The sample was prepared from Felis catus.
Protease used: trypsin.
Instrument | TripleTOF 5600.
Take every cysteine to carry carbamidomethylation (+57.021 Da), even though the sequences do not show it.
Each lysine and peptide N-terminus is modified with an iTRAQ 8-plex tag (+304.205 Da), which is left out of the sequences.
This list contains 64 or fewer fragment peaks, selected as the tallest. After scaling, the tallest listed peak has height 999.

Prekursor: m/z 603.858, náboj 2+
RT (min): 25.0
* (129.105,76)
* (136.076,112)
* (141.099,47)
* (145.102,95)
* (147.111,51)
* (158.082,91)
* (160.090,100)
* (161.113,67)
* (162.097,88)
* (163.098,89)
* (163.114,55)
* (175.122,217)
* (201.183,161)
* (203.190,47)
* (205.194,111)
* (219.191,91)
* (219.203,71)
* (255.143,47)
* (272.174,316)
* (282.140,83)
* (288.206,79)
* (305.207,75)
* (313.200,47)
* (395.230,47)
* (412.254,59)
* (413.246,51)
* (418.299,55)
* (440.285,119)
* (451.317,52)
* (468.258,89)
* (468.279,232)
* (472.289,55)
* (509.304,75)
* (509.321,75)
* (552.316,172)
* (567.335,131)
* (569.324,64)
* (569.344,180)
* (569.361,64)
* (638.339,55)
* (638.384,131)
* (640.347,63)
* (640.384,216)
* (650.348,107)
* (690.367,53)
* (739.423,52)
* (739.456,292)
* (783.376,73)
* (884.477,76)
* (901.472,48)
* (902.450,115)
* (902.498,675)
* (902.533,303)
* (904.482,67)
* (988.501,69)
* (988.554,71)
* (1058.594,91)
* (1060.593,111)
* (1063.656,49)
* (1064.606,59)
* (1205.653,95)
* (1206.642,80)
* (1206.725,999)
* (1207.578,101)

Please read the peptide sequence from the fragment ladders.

The precursor has m/z 603.858 and charge 2+, which gives a neutral mass of 1205.701 Da.

y series, reading in from the C-terminus, initial value water plus a proton (19.018):
y1 175.122: +156.104 = R
y2 288.206: +113.084 = L/I
y4 472.289: +184.083 = a mass that would fit P + S
y5 569.344: +97.055 = P
y6 640.384: +71.040 = A
y7 739.456: +99.072 = V
Delta mass, final y ion to intact peptide (MH+): 467.25 = Y with the terminal +304.21

Stepping through the b ions from the N-terminus, beginning from a proton (1.007):
b1 468.279: +467.272 = Y with the terminal +304.21
b3 638.384: +170.105 = a mass that would fit A + V, or G + L/I

The steps fix YVAP<gap 184.083>LR, where a mass stands for residues that they leave open. Leu and Ile weigh the same, so both are written L.

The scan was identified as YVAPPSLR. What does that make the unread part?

184.083 Da is PS, whose residues add up to 184.085.
Total: 1205.708 Da calculated, 1205.701 Da from the precursor.

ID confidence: 99%
Annotation: 136.08 = immonium Y, 175.12 = y1, 288.21 = y2, 395.23 = PPSL internal, 440.29 = a1, 468.28 = b1, 472.29 = y4, 552.32 = y5-NH3, 569.34 = y5, 638.38 = b3, 640.38 = y6, 739.46 = y7, 1206.73 = p